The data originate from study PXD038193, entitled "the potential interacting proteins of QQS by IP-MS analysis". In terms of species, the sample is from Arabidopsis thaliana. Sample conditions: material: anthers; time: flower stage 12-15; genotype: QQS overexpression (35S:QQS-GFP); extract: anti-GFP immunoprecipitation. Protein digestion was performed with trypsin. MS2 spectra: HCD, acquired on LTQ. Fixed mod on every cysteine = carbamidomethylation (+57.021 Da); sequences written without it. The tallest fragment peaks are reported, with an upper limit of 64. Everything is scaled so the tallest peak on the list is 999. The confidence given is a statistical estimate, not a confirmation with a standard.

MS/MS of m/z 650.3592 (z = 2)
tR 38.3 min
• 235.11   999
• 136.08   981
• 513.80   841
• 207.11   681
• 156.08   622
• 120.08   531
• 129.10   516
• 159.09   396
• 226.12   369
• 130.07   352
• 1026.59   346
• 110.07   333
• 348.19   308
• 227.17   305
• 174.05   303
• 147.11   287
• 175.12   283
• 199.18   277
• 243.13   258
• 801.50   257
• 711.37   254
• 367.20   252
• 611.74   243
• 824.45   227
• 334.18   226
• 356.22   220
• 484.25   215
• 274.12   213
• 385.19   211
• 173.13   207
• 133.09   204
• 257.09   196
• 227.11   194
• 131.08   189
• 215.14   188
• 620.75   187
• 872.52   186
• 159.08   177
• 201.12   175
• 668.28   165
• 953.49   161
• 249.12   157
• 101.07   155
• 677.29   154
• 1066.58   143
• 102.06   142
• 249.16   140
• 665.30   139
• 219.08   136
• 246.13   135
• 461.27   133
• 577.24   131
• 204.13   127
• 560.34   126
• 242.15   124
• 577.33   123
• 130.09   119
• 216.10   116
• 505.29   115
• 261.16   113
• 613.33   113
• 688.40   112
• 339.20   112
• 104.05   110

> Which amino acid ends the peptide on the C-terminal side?
Lysine (K)

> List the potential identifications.
WSPQLQVLSNK, near certain, 99%

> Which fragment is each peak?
[(147.11, "y1"), (261.16, "y2"), (348.19, "y3"), (461.27, "y4"), (560.34, "y5"), (688.40, "y6"), (801.50, "y7"), (1026.59, "y9"), (513.80, "y9²⁺"), (274.12, "b2"), (129.10, "y1-H2O"), (130.09, "y1-NH3"), (505.29, "y9-NH3²⁺"), (246.13, "a2"), (339.20, "internal PQL"), (101.07, "immonium Q"), (159.09, "immonium W")]
Looks chimeric with: YALELSSAVYGK (2+, m/z 650.84): y2 204.13, b2 235.11, y3 367.20, y7 711.37, y8 824.45, y9 953.49, y10 1066.58